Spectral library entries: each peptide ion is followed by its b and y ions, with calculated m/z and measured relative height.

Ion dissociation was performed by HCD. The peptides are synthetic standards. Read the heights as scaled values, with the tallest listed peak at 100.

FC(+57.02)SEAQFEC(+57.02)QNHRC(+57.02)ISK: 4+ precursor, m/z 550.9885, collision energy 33
147.113 : 44.6 = y1
234.145 : 21.0 = y2
308.106 : 38.7 = b2
400.713 : 6.0 = y6^2+
521.764 : 7.2 = y8^2+
524.181 : 29.8 = b4
595.218 : 9.0 = b5
601.779 : 85.9 = y9^2+
663.361 : 7.7 = y5
666.301 : 63.6 = y10^2+
739.835 : 100.0 = y11^2+
800.420 : 8.4 = y6
839.383 : 24.9 = y13^2+
903.904 : 6.6 = y14^2+
914.463 : 8.5 = y7

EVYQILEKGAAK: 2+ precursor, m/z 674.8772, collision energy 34
147.113 : 26.3 = y1
218.150 : 14.5 = y2
229.118 : 52.0 = b2
289.187 : 6.1 = y3
346.208 : 36.8 = y4
358.719 : 2.6 = y7^2+
392.182 : 10.4 = b3
415.261 : 4.3 = y8^2+
474.303 : 44.8 = y5
479.290 : 9.3 = y9^2+
520.240 : 17.8 = b4
560.822 : 42.1 = y10^2+
603.346 : 43.5 = y6
610.356 : 6.9 = y11^2+
633.324 : 8.1 = b5
716.430 : 100.0 = y7
746.408 : 2.3 = b6
829.514 : 89.7 = y8
875.451 : 1.8 = b7
957.573 : 32.8 = y9
1060.567 : 2.5 = b9
1120.636 : 36.3 = y10
1131.604 : 3.0 = b10
1202.642 : 2.0 = b11
1219.704 : 1.2 = y11

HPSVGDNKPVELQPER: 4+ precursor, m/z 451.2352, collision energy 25
175.119 : 8.5 = y1
201.111 : 12.8 = y3^2+
235.119 : 10.5 = b2
239.624 : 0.5 = b5^2+
265.140 : 0.4 = y4^2+
304.162 : 3.2 = y2
321.682 : 0.8 = y5^2+
322.151 : 1.0 = b3
387.528 : 1.1 = b11^3+
401.214 : 100.0 = y3
418.206 : 0.8 = b8^2+
421.219 : 2.4 = b4
425.223 : 0.5 = b12^3+
466.733 : 2.4 = b9^2+
478.241 : 1.3 = b5
484.264 : 0.6 = y8^2+
516.267 : 10.2 = b10^2+
529.273 : 7.7 = y4
548.311 : 0.4 = y9^2+
580.788 : 42.0 = b11^2+
593.268 : 2.8 = b6
637.330 : 23.1 = b12^2+
642.357 : 2.0 = y5
691.357 : 0.8 = y12^2+
707.311 : 2.9 = b7
771.400 : 0.6 = y6
835.406 : 1.9 = b8

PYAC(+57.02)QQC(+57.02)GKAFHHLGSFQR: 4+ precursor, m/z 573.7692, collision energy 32
175.119 : 21.9 = y1
261.123 : 33.7 = b2
303.178 : 3.4 = y2
332.160 : 15.3 = b3
422.725 : 45.8 = y7^2+
450.246 : 3.4 = y3
491.254 : 11.8 = y8^2+
492.191 : 4.5 = b4
515.589 : 4.6 = y13^3+
529.231 : 16.0 = b13^3+
537.278 : 14.4 = y4
558.276 : 10.7 = y14^3+
564.789 : 17.8 = y9^2+
566.926 : 5.6 = b14^3+
594.299 : 100.0 = y5
600.307 : 14.7 = y10^2+
654.305 : 31.6 = y16^3+
664.355 : 9.5 = y11^2+
677.984 : 71.7 = y17^3+
692.865 : 22.4 = y12^2+
707.383 : 56.6 = y6
724.814 : 30.5 = b12^2+
732.339 : 49.2 = y18^3+
772.881 : 23.8 = y13^2+
836.910 : 9.1 = y14^2+
844.442 : 13.8 = y7
900.939 : 7.1 = y15^2+
980.955 : 6.0 = y16^2+

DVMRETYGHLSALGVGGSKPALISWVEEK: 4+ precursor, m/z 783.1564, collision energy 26
147.113 : 25.0 = y1
276.155 : 31.4 = y2
405.198 : 17.5 = y3
545.243 : 100.0 = b9^2+
586.322 : 55.9 = y10^2+
601.785 : 54.8 = b10^2+
645.301 : 41.7 = b11^2+
680.819 : 42.3 = b12^2+
690.346 : 12.7 = y5
722.396 : 16.6 = y13^2+
726.735 : 10.3 = y21^3+
737.361 : 44.2 = b13^2+
750.906 : 33.8 = y14^2+
765.872 : 50.7 = b14^2+
777.378 : 55.5 = y6
800.441 : 20.8 = y15^2+
815.406 : 25.7 = b15^2+
828.951 : 54.7 = y16^2+
843.917 : 11.0 = b16^2+
872.428 : 18.6 = b17^2+
890.462 : 32.5 = y7
915.944 : 15.6 = b18^2+
921.012 : 13.5 = y18^2+
952.419 : 26.3 = b8
964.528 : 48.6 = y19^2+
979.991 : 16.0 = b19^2+
1003.546 : 15.4 = y8
1021.070 : 21.2 = y20^2+
1074.583 : 14.8 = y9
1171.636 : 64.7 = y10

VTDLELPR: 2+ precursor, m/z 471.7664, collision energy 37
175.119 : 15.6 = y1
201.123 : 27.6 = b2
272.172 : 25.0 = y2
314.195 : 0.5 = y5^2+
316.150 : 7.9 = b3
385.256 : 40.0 = y3
429.234 : 0.4 = b4
514.298 : 44.9 = y4
627.382 : 72.6 = y5
742.409 : 100.0 = y6
843.457 : 58.2 = y7

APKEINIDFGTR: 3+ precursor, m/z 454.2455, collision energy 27
169.097 : 7.2 = b2
175.119 : 12.9 = y1
240.632 : 11.3 = y4^2+
276.167 : 5.8 = y2
327.184 : 15.9 = b6^2+
333.188 : 42.0 = y3
426.235 : 11.9 = b4
441.240 : 15.1 = b8^2+
480.257 : 96.3 = y4
539.319 : 15.1 = b5
595.283 : 100.0 = y5
596.820 : 14.1 = y10^2+
645.346 : 13.7 = y11^2+
653.362 : 61.1 = b6
708.367 : 14.8 = y6
766.446 : 6.9 = b7
881.473 : 10.7 = b8

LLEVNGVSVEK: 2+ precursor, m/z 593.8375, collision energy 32
147.113 : 5.6 = y1
227.175 : 68.9 = b2
276.155 : 10.2 = y2
356.218 : 26.1 = b3
366.698 : 1.1 = y7^2+
375.224 : 6.6 = y3
416.232 : 0.8 = y8^2+
455.286 : 2.3 = b4
462.256 : 37.5 = y4
537.295 : 2.1 = y10^2+
561.324 : 5.3 = y5
618.346 : 24.3 = y6
626.351 : 0.5 = b6
732.389 : 57.3 = y7
831.457 : 52.9 = y8
960.500 : 100.0 = y9
1073.584 : 15.7 = y10

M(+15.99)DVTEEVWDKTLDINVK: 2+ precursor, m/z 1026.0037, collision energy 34
147.113 : 39.1 = y1
246.181 : 26.0 = y2
263.070 : 100.0 = b2
360.224 : 36.5 = y3
362.138 : 95.0 = b3
473.308 : 43.0 = y4
588.335 : 29.1 = y5
701.419 : 18.0 = y6
721.271 : 15.6 = b6
802.467 : 24.3 = y7
820.339 : 12.2 = b7
845.438 : 12.4 = y14^2+
930.562 : 28.5 = y8
1045.589 : 29.4 = y9
1231.668 : 54.0 = y10
1330.737 : 20.5 = y11
1459.779 : 13.4 = y12

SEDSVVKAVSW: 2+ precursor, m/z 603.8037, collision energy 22
205.097 : 45.0 = y1
217.082 : 42.3 = b2
292.129 : 100.0 = y2
332.109 : 20.8 = b3
391.198 : 2.8 = y3
408.709 : 2.6 = b8^2+
419.141 : 13.1 = b4
458.243 : 1.4 = b9^2+
462.235 : 4.0 = y4
495.766 : 1.5 = y9^2+
501.759 : 3.8 = b10^2+
518.209 : 16.7 = b5
560.288 : 1.1 = y10^2+
590.330 : 28.1 = y5
617.278 : 10.2 = b6
689.398 : 70.3 = y6
745.373 : 2.6 = b7
788.466 : 17.7 = y7
816.410 : 13.6 = b8
875.499 : 19.3 = y8
915.478 : 91.8 = b9
990.525 : 56.4 = y9
1002.510 : 46.8 = b10

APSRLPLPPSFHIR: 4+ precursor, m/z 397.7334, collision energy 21
169.097 : 2.1 = b2
175.119 : 1.2 = y1
206.619 : 0.3 = b4^2+
213.135 : 1.6 = y3^2+
263.161 : 3.3 = b5^2+
285.161 : 8.7 = y7^3+
286.669 : 0.9 = y4^2+
288.203 : 1.7 = y2
311.687 : 14.9 = b6^2+
355.206 : 1.5 = y9^3+
368.229 : 10.9 = b7^2+
378.711 : 16.3 = y6^2+
412.230 : 1.1 = b4
416.756 : 1.3 = b8^2+
425.262 : 2.9 = y3
427.238 : 100.0 = y7^2+
473.945 : 15.5 = y12^3+
506.296 : 21.9 = y13^3+
508.798 : 1.0 = b10^2+
525.314 : 7.0 = b5
532.306 : 1.9 = y9^2+
572.330 : 1.6 = y4
582.332 : 1.0 = b11^2+
659.362 : 4.7 = y5
735.451 : 4.6 = b7
756.415 : 20.1 = y6
853.468 : 4.7 = y7